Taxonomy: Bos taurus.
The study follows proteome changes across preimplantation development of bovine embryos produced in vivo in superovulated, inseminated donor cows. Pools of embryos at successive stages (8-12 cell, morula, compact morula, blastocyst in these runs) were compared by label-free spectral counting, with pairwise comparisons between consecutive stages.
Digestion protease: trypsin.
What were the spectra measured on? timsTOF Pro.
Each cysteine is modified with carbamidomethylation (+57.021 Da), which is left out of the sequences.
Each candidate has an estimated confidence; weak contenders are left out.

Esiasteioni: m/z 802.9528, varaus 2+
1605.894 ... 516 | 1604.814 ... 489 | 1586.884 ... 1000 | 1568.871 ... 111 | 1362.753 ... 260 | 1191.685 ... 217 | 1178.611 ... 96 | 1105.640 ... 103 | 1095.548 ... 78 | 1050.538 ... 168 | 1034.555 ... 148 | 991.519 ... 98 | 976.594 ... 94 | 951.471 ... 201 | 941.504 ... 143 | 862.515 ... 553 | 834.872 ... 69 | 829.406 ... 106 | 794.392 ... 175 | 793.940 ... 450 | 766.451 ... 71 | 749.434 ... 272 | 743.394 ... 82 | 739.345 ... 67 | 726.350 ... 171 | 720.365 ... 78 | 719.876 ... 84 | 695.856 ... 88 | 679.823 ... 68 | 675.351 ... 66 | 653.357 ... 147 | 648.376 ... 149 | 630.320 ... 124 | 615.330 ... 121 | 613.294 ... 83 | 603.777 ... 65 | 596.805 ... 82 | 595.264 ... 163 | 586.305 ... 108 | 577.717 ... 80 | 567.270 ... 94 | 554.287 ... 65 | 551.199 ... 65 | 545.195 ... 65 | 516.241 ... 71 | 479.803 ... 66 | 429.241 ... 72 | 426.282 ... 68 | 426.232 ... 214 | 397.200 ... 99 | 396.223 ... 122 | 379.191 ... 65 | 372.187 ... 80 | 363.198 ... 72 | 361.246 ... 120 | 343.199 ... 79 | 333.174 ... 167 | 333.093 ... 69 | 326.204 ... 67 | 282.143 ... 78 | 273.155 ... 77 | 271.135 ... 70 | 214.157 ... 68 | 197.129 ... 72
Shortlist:
1. QITASELLTSSIITK (0.90)
Theoretical neutral mass: 1603.9033 Da | Share of listed intensity explained: 16% | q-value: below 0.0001 | From protein: Epiplakin 1 (EPPK1, A0A3Q1LMV9) | Taxon: Bos taurus | Precursor neutral mass: 1603.891 Da | Residues the ladder does not order: Q1-T3, S5-L7, T9-I12, I13-K15
Ion assignments: 361.246 y3 +ITK; 749.434 y7; 862.515 y8 +L; 1191.685 y11 +SEL; 343.199 b3 +QIT; 743.394 b7; 396.223 b4-H2O; 214.157 a2